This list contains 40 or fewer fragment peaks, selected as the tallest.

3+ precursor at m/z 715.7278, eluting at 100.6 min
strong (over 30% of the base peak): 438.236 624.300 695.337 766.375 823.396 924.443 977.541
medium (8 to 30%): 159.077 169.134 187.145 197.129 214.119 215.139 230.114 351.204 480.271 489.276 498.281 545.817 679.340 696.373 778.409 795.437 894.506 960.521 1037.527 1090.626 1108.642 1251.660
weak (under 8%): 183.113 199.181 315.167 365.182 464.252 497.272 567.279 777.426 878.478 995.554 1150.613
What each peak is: 351.204 -> y_3 | 438.236 -> y_4 | 567.279 -> y_5 | 624.300 -> y_6 | 695.337 -> y_7 | 766.375 -> y_8 | 823.396 -> y_9 | 924.443 -> y_10 | 1037.527 -> y_11 | 1150.613 -> y_12 | 1251.660 -> y_13 | 214.119 -> b_2 | 696.373 -> b_7 | 795.437 -> b_8 | 894.506 -> b_9 | 995.554 -> b_10 | 1108.642 -> b_11 | 464.252 -> b_5-NH3 | 679.340 -> b_7-NH3 | 777.426 -> b_8-H2O | 778.409 -> b_8-NH3 | 977.541 -> b_10-H2O | 1090.626 -> b_11-H2O | 159.077 -> internal TG | 187.145 -> internal TL-CO | 197.129 -> internal TL-H2O | 215.139 -> internal TL | 230.114 -> internal TGA | 315.167 -> internal SQV
Candidate: VNGPISQVVTLITGAAGESGFK, 0.99
PTMs: none
Precursor error: +6.4 ppm
Bond coverage: 14 of 21
Precursor neutral mass: 2144.162 Da
Residues whose order the peaks leave open: V1-N2, G3-Q7, G20-K22

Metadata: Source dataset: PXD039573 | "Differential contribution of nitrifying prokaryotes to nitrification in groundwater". Recorded for this sample: material: groundwater filter biomass (0.2 µm); setting: karstic carbonate rock aquifer groundwater; extract: phenol-chloroform protein extract, in-gel tryptic digest. Digestion enzyme: trypsin. Instrument: Q Exactive HF, HCD.